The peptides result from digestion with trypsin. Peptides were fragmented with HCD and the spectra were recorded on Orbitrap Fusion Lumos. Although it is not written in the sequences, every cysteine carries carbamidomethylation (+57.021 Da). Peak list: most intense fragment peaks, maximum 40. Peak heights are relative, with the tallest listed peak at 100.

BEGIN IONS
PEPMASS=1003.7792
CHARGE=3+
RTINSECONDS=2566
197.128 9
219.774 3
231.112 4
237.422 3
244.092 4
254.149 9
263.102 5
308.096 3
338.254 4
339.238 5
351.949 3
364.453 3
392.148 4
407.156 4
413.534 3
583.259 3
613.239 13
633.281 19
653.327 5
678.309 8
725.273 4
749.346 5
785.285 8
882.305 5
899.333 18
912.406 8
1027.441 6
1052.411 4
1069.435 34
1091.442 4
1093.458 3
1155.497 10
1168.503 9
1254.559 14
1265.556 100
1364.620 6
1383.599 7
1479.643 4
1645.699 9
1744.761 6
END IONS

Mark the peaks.
613.239 = y4 | 785.285 = y6 | 899.333 = y7 | 1069.435 = y9 | 1168.503 = y10 | 1265.556 = y11 | 633.281 = y11++ | 1364.620 = y12 | 1479.643 = y13 | 678.309 = b6 | 749.346 = b7 | 912.406 = b8 | 1027.441 = b9 | 1155.497 = b10 | 1254.559 = b11 | 1383.599 = b12 | 1645.699 = b14 | 1744.761 = b15 | 882.305 = y7-NH3 | 1052.411 = y9-NH3 | 197.128 = internal VP | 244.092 = internal DQ | 254.149 = internal PVG | 263.102 = internal FD | 392.148 = internal EFD | 407.156 = internal YDQ | 725.273 = internal PYDAYD

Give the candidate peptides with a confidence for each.
* KSSPYDAYDQVEFDVPVGINGDCYDR: near certain, 99%